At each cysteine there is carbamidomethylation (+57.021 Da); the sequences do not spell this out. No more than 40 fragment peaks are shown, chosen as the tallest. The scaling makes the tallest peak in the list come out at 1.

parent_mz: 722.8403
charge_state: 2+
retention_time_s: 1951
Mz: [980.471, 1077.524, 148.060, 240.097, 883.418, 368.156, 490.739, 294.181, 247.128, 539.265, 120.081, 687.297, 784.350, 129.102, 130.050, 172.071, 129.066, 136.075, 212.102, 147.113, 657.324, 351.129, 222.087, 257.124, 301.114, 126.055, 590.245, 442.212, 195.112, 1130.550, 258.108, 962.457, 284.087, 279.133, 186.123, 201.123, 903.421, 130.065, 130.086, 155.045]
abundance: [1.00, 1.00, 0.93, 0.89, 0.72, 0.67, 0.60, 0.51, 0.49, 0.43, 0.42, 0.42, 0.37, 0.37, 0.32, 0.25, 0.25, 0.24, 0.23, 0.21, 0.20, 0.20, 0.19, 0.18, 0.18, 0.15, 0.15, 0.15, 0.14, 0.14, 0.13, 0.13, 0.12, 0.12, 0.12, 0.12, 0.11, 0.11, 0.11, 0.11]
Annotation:
120.08: imm F
129.10: y1-H2O
130.09: y1-NH3
147.11: y1
195.11: internal PP
212.10: a2
222.09: b2-H2O
240.10: b2
257.12: internal QQ
294.18: y2
351.13: b3-NH3
368.16: b3
442.21: y7++
490.74: y8++
539.27: y9++
590.25: internal PETFD
657.32: y5
687.30: internal PPETFD
883.42: y7
962.46: y8-H2O
980.47: y8
1077.52: y9
Sequence: [Gln->pyro-Glu]-QQQPPPETFDFK
Posterior probability: 99%
Molecular formula: C67H93N15O21; Calculated monoisotopic mass: 1443.6670 Da; Cleavages seen: 7 of 11; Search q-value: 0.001; Protein's organism: Homo sapiens; Observed mass: 1443.666 Da; Stretches of unproven order: Q1-Q2, P6-E7, T8-D10

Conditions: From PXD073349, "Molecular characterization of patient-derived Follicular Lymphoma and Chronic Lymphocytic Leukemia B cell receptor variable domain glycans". The sample was prepared from Homo sapiens. Digestion of the proteins employed trypsin. The instrument was Orbitrap Exploris 480.